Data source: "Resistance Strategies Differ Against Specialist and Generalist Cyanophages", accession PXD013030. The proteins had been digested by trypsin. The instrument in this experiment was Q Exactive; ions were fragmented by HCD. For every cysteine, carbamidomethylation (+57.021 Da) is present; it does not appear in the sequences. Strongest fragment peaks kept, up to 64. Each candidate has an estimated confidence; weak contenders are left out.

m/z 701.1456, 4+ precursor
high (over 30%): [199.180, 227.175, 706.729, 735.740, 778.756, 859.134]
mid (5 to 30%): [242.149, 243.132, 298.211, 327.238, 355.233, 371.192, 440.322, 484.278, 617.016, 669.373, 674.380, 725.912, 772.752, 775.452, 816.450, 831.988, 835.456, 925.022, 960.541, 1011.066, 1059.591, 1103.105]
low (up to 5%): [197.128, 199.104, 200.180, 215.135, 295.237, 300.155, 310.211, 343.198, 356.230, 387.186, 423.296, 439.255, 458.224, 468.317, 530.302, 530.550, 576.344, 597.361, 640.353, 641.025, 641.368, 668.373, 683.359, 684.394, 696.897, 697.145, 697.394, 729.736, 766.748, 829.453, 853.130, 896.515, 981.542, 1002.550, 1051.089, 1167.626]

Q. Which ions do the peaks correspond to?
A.
706.729 y20³⁺
735.740 y21³⁺
778.756 y22³⁺
199.180 a2
227.175 b2
859.134 y25³⁺
1059.591 y20²⁺
925.022 y17²⁺
835.456 y24³⁺
355.233 b4
242.149 internal LAG
960.541 y18²⁺
1103.105 y21²⁺
1011.066 y19²⁺
440.322 a5
327.238 a4
775.452 y14²⁺
831.988 y15²⁺
617.016 y17³⁺
674.380 y19³⁺
371.192 internal AGLE
669.373 y12²⁺
816.450 y23³⁺
484.278 y13³⁺
298.211 b3
243.132 internal LE
725.912 y13²⁺
468.317 b5
1167.626 y22²⁺
300.155 internal GLE
896.515 y16²⁺
597.361 b6
1051.089 y20-NH3²⁺
1002.550 y19-NH3²⁺
684.394 b7
576.344 y10²⁺
387.186 internal GLES
197.128 internal PV

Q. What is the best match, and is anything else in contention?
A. LLAGLESPTAGEIVIGERPVSQVRPGR (confidence 0.99)

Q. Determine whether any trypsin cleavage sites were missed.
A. It has none.

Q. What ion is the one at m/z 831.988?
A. Peak m/z 831.988 -> y15²⁺: the last 15 residues (IVIGERPVSQVRPGR), charge 2+.

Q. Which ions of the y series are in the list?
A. y10, y12, y13, y14, y15, y16, y17, y18, y19, y20, y21, y22, y23, y24 and y25.